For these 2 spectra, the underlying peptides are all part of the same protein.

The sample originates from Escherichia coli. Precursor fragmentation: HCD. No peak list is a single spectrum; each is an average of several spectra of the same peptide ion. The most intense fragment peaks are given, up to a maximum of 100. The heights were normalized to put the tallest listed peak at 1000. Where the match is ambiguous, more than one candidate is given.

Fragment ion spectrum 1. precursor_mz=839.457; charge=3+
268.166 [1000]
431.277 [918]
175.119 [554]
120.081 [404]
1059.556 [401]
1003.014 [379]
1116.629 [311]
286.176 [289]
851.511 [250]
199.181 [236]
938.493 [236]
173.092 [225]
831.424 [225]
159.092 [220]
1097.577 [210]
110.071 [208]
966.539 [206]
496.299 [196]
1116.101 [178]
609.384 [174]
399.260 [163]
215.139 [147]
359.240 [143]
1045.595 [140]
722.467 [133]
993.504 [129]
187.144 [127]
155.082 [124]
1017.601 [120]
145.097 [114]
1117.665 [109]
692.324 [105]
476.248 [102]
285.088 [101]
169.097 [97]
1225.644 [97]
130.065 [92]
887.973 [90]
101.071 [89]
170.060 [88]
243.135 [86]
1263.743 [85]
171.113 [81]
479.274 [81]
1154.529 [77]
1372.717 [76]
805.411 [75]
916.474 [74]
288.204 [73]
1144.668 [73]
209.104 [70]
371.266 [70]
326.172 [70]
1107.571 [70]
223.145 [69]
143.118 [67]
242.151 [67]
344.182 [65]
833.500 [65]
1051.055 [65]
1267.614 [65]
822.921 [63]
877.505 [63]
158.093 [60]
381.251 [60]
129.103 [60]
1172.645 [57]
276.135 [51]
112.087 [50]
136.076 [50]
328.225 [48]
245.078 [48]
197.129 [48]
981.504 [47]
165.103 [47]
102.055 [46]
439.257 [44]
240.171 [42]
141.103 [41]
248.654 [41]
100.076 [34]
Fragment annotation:
m/z 175.119: y1
m/z 288.204: y2
m/z 359.240: y3
m/z 496.299: y4
m/z 248.654: y4²⁺
m/z 609.384: y5
m/z 722.467: y6
m/z 851.511: y7
m/z 966.539: y8
m/z 1097.577: y9
m/z 1225.644: y10
m/z 1372.717: y11
m/z 1003.014: y17²⁺
m/z 1059.556: y18²⁺
m/z 1116.101: y19²⁺
m/z 1172.645: y20²⁺
m/z 173.092: b2
m/z 286.176: b3
m/z 399.260: b4
m/z 877.505: b8
m/z 1045.595: b10
m/z 1144.668: b11
m/z 158.093: y1-NH3
m/z 479.274: y4-NH3
m/z 833.500: y7-H2O
m/z 1051.055: y18-NH3²⁺
m/z 155.082: b2-H2O
m/z 268.166: b3-H2O
m/z 381.251: b4-H2O
m/z 145.097: a2
m/z 371.266: a4
m/z 1017.601: a10
m/z 141.103: internal PA-CO
m/z 143.118: internal AV-CO
m/z 169.097: internal PA
m/z 171.113: internal AV
m/z 187.144: internal TL-CO
m/z 197.129: internal TL-H2O
m/z 209.104: internal HA
m/z 215.139: internal TL
m/z 243.135: internal EI
m/z 245.078: internal DE
m/z 276.135: internal FQ
m/z 328.225: internal TLL
m/z 101.071: imm. Q
m/z 102.055: imm. E
m/z 110.071: imm. H
m/z 112.087: imm. R-NH3
m/z 120.081: imm. F
Peptide call: ATLLIETLPAVFQMDEILHALR and a sodium ion in place of a proton (+21.982 Da), position not fixed by the fragments
Confidence: 99%

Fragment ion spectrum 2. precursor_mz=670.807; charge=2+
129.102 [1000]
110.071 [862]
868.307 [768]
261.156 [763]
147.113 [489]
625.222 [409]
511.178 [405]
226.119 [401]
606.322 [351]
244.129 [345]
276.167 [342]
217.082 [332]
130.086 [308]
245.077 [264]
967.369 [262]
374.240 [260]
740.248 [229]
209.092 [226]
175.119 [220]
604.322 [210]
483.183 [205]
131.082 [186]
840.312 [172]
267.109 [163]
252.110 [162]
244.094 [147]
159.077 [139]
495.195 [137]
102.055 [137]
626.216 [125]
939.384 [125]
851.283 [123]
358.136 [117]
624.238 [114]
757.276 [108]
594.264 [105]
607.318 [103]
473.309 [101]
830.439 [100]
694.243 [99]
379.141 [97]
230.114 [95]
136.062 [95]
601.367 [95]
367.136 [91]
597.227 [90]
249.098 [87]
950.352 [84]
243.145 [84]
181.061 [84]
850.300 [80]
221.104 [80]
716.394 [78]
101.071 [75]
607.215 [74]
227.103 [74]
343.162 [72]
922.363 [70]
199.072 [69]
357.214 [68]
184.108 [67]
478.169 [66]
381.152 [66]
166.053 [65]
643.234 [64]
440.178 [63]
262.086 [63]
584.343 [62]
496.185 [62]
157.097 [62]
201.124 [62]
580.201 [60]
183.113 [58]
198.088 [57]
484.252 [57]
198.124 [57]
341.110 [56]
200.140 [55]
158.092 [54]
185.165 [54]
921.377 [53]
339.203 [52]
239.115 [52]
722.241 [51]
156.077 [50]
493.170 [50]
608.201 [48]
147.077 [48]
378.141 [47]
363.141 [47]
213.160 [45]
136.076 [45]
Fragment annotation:
m/z 147.113: y1
m/z 261.156: y2
m/z 374.240: y3
m/z 473.309: y4
m/z 601.367: y5
m/z 716.394: y6
m/z 830.439: y7
m/z 484.252: y8²⁺
m/z 245.077: b2
m/z 511.178: b4
m/z 625.222: b5
m/z 740.248: b6
m/z 868.307: b7
m/z 967.369: b8
m/z 129.102: y1-H2O
m/z 130.086: y1-NH3
m/z 243.145: y2-H2O
m/z 244.129: y2-NH3
m/z 357.214: y3-NH3
m/z 584.343: y5-NH3
m/z 493.170: b4-H2O
m/z 607.215: b5-H2O
m/z 608.201: b5-NH3
m/z 722.241: b6-H2O
m/z 850.300: b7-H2O
m/z 851.283: b7-NH3
m/z 950.352: b8-NH3
m/z 217.082: a2
m/z 483.183: a4
m/z 597.227: a5
m/z 840.312: a7
m/z 939.384: a8
m/z 185.165: internal VL-CO
m/z 213.160: internal VL
m/z 239.115: internal EH-CO
m/z 244.094: internal N(deam)Q
m/z 249.098: internal EH-H2O
m/z 252.110: internal HN
m/z 267.109: internal EH
m/z 343.162: internal N(deam)QV
m/z 358.136: internal NN(deam)Q
m/z 363.141: internal EHN-H2O
m/z 367.136: internal HNN(deam)
m/z 381.152: internal EHN
m/z 495.195: internal HNN(deam)Q
m/z 496.185: internal EHNN(deam)
m/z 101.071: imm. Q
m/z 102.055: imm. E
m/z 110.071: imm. H
m/z 626.216: b5 iso1
Peptide call: DEEHNN(deam)QVLNK
Confidence: 90%
Alternatives: DEEHN(deam)NQVLNK - 5%

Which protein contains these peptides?
Malate synthase A (aceB, P08997).

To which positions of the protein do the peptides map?
ATLLIETLPAVFQMDEILHALR (245-266), DEEHNNQVLNK (338-348).

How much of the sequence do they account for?
6% of the sequence (33 out of 533 residues).